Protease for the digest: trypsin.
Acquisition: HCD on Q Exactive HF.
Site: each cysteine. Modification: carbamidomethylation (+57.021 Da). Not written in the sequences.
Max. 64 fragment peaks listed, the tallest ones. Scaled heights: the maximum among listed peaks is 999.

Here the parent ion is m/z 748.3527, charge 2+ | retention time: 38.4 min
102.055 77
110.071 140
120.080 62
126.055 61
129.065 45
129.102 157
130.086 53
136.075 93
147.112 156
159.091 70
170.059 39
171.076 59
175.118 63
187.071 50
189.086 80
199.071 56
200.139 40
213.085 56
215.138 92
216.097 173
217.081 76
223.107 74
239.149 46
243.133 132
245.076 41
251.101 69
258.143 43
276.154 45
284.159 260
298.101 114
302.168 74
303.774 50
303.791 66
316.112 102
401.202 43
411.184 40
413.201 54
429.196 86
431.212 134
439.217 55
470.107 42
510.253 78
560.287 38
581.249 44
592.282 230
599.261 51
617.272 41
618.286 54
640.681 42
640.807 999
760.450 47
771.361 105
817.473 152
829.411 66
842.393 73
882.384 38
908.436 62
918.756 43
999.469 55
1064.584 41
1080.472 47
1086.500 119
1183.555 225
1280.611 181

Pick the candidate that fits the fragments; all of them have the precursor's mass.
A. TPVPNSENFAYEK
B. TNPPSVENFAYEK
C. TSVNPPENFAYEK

B. Matching the b and y ions to the spectrum gives 5 for A, 12 for B and 6 for C.

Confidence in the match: confident, 99%
Peak assignments:
- 640.807: y11^2+
- 284.159: int PSV
- 592.282: y10^2+
- 1183.555: y10
- 1280.611: y11
- 216.097: b2
- 129.102: y1-H2O
- 147.112: y1
- 1086.500: y9
- 771.361: y6
- 136.075: Y immonium
- 510.253: y4
- 102.055: E immonium
- 120.080: F immonium
- 199.071: b2-NH3
- 999.469: y8
- 439.217: y3
- 413.201: int PSVE
- 130.086: y1-NH3
- 276.154: y2
- 258.143: y2-H2O